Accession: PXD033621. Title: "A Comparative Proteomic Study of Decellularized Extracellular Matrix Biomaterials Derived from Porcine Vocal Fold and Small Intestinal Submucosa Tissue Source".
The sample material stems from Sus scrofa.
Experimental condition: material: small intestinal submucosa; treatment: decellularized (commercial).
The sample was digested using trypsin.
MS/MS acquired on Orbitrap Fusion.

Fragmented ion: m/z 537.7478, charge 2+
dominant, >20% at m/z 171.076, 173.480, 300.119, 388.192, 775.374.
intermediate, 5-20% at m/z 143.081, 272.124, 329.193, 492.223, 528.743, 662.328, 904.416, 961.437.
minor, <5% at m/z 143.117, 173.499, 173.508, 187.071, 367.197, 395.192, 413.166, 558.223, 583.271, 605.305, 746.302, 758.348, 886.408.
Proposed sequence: unknown
Observed mass: 1073.481 Da